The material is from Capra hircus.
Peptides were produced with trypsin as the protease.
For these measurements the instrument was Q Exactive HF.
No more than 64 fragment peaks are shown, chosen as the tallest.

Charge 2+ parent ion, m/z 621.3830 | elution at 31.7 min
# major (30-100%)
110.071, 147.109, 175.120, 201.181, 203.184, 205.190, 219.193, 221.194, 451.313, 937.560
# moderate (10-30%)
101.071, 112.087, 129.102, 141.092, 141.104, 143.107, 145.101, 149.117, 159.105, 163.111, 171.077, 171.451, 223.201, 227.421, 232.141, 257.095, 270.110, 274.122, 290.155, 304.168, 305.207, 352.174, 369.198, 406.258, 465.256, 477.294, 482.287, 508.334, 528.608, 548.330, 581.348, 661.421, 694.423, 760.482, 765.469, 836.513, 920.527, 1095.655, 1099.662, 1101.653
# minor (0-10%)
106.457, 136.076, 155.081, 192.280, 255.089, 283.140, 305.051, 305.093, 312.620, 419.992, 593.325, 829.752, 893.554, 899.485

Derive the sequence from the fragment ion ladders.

The uncharged mass of the precursor at m/z 621.3830 (2+) is 1240.751 Da.

y ladder, read from the C-terminal end, beginning with water plus a proton (19.018):
y1 175.120: +156.102 = R
y2 232.141: +57.021 = G
y3 369.198: +137.057 = H
y4 482.287: +113.089 = L/I
y5 581.348: +99.061 = V
y6 694.423: +113.075 = L/I
y7 765.469: +71.046 = A
y8 836.513: +71.044 = A
How far from the last y ion to MH+? 405.25 = T with the terminal +304.21

b series | from N-terminus | start H+ (1.007):
b1 406.258: +405.251 = T with the terminal +304.21
b2 477.294: +71.036 = A
b3 548.330: +71.036 = A
b4 661.421: +113.091 = L/I
b5 760.482: +99.061 = V

The matched sequence, [iTRAQ8plex]-TAALVLHGR, has a theoretical mass of 1240.756 Da. The masses do not tell L from I, so that choice is not read from the ladders.

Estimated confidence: almost certain, 99%
Explained peaks:
- Imm-H, 110.07
- y1, 175.12
- y8, 836.51
- y7, 765.47
- y3-NH3, 352.17
- b5, 760.48
- b4, 661.42
- y2, 232.14
- b3, 548.33
- y3, 369.20
- y4, 482.29
- y4-NH3, 465.26
- y5, 581.35
- Imm-R-NH3, 112.09
- b2, 477.29
- b1, 406.26
- y6, 694.42